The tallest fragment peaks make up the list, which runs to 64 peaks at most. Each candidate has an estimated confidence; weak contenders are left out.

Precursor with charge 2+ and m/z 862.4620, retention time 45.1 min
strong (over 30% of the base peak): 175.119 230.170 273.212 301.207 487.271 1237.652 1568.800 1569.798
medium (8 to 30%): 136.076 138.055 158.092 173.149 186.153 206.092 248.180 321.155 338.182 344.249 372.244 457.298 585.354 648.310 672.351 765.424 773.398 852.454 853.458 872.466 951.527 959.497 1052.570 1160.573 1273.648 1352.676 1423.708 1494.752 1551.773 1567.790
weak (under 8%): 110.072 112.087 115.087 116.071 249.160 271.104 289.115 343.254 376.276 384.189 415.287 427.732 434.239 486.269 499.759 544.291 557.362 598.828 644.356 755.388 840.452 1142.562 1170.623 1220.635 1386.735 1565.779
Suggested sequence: [TMT6plex]-AADGQTVSGGSILYR, secure, 99%
Theoretical neutral mass: 1722.9104 Da; Bond coverage: 12 of 14; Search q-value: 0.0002; Measured neutral mass: 1722.909 Da
Matched peaks:
112.087 Imm-R-NH3
136.076 Imm-Y
158.092 y1-NH3
175.119 y1
230.170 intact tag
273.212 a1
289.115 SGGS internal
301.207 b1
321.155 y2-NH3
338.182 y2
344.249 a2
372.244 b2
434.239 y3-NH3
487.271 b3
544.291 b4
644.356 a5
672.351 b5
755.388 b6-H2O
765.424 y7
773.398 b6
852.454 y8
853.458 precursor-H2O²⁺
872.466 b7
951.527 y9
959.497 b8
1052.570 y10
1142.562 b11-H2O
1160.573 b11
1220.635 y12-NH3
1237.652 y12
1273.648 b12
1352.676 y13
1386.735 b13
1423.708 y14

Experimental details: The proteins had been digested by trypsin. Spectra were acquired by HCD fragmentation; the instrument was Q Exactive.